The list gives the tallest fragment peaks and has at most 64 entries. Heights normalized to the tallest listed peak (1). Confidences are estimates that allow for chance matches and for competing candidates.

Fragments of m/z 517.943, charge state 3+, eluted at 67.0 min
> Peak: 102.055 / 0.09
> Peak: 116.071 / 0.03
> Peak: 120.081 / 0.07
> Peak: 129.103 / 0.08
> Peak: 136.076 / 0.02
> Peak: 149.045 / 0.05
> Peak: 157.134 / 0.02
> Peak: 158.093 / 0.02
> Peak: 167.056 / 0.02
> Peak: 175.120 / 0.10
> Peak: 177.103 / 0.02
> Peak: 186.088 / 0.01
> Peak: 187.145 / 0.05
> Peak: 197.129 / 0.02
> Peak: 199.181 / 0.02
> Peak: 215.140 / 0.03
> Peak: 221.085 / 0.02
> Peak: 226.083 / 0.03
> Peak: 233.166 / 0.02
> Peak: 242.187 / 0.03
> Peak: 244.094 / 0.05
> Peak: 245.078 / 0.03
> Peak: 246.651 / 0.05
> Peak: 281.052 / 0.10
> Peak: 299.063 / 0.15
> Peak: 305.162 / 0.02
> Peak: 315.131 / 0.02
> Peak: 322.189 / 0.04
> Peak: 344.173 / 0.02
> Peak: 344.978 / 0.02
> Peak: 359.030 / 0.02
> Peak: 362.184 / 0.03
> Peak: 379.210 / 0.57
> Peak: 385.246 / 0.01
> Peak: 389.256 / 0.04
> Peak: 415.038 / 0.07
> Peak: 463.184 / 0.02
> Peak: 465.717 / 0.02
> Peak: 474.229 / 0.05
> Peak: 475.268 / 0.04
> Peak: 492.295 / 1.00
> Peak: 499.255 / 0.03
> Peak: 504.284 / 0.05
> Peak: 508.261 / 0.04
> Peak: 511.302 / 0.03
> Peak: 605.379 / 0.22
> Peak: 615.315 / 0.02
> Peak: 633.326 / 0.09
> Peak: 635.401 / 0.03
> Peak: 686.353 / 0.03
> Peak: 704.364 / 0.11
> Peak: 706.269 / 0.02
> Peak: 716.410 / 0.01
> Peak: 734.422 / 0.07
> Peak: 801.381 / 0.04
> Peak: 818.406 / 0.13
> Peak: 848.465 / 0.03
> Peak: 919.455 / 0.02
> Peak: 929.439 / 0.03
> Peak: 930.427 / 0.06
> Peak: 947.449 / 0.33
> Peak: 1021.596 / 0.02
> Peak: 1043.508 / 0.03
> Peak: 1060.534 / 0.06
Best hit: KLFDEANEILGFR [very high, 99%]
Formula: C71H110N18O21; Calculated monoisotopic mass: 1550.8093 Da; Share of listed intensity explained: 80%; Bond coverage: 11 of 12; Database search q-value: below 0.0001; Precursor neutral mass: 1550.807 Da; Stretches of unproven order: K1-L2
Ion assignments: 175.120 = y1 +R, 322.189 = y2 +F, 379.210 = y3 +G, 492.295 = y4 +L, 246.651 = y4(2+), 605.379 = y5 +I, 734.422 = y6 +E, 848.465 = y7 +N, 242.187 = b2 +KL, 389.256 = b3 +F, 504.284 = b4 +D, 633.326 = b5 +E, 704.364 = b6 +A, 818.406 = b7 +N, 947.449 = b8 +E, 474.229 = b8(2+), 1060.534 = b9 +I, 158.093 = y1-17, 305.162 = y2-17, 362.184 = y3-17, 475.268 = y4-17, 716.410 = y6-18, 615.315 = b5-18, 686.353 = b6-18, 344.173 = b6-17(2+), 801.381 = b7-17, 929.439 = b8-18, 930.427 = b8-17, 465.717 = b8-17(2+), 1043.508 = b9-17, 919.455 = a8, 186.088 = int AN, 226.083 = int NE-18, 244.094 = int NE, 245.078 = int DE, 315.131 = int EAN, 463.184 = int FDEA, 102.055 = immonium E, 120.081 = immonium F

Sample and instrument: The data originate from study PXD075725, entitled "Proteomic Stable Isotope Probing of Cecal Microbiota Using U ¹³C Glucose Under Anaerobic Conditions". The protease here was trypsin. Acquisition details: instrument Orbitrap Fusion Lumos, fragmentation HCD.